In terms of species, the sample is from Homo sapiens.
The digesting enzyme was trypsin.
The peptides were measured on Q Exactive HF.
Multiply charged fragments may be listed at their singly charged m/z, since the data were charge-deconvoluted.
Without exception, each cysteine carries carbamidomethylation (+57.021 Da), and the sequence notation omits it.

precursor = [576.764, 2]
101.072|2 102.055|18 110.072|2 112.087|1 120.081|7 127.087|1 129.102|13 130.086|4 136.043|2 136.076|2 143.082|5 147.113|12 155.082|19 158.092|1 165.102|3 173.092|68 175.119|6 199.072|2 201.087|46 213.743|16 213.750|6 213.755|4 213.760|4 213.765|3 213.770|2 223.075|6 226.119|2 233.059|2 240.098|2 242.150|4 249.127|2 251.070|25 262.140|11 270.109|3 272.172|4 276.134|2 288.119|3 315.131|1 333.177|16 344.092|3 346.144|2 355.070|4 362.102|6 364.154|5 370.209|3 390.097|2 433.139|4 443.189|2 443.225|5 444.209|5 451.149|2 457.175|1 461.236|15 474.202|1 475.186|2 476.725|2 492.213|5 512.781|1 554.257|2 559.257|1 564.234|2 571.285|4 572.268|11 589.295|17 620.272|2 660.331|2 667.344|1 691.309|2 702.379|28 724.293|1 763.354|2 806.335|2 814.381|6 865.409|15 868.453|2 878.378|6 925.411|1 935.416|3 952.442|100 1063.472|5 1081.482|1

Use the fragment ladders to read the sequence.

With m/z 576.764 and charge 2+, the precursor has a neutral mass of 1151.513 Da.

The y-ion series, read from the C-terminus, with a start of 19.018 (water plus a proton):
y1 147.113: +128.095 = K
y2 262.140: +115.027 = D
y3 333.177: +71.037 = A
y4 461.236: +128.059 = Q
y5 589.295: +128.059 = Q
y6 702.379: +113.084 = L/I
y7 865.409: +163.030 = M(+31.99)
y8 952.442: +87.033 = S
y9 1081.482: +129.040 = E
The last y ion falls 71.04 short of MH+, which corresponds to A

Series: b; read from: N-terminus; start: a proton (1.007):
b2 201.087: +200.080 = a gap consistent with A + E
b3 288.119: +87.032 = S
b4 451.149: +163.030 = M(+31.99)
b5 564.234: +113.085 = L/I

Sequence matched: AESM(+31.99)LQQADK (theoretical mass 1151.513 Da). Telling L from I takes more than these masses.

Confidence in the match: 90%
Fragment matches: 101.072 (imm. Q), 102.055 (imm. E), 129.102 (y1-H2O), 130.086 (y1-NH3), 147.113 (y1), 173.092 (a2), 201.087 (b2), 223.075 (internal SM(+31.99)-CO), 233.059 (internal SM(+31.99)-H2O), 242.150 (internal LQ), 251.070 (internal SM(+31.99)), 262.140 (y2), 270.109 (b3-H2O), 288.119 (b3), 315.131 (internal QAD), 333.177 (y3), 346.144 (internal SM(+31.99)L-H2O), 364.154 (internal SM(+31.99)L), 370.209 (internal LQQ), 433.139 (b4-H2O), 443.189 (internal QQAD), 443.225 (y4-H2O), 444.209 (y4-NH3), 451.149 (b4), 461.236 (y4), 476.725 (y8^2+), 492.213 (internal SM(+31.99)LQ), 564.234 (b5), 571.285 (y5-H2O), 572.268 (y5-NH3), 589.295 (y5), 702.379 (y6), 865.409 (y7), 935.416 (y8-NH3), 952.442 (y8), 1063.472 (y9-H2O), 1081.482 (y9)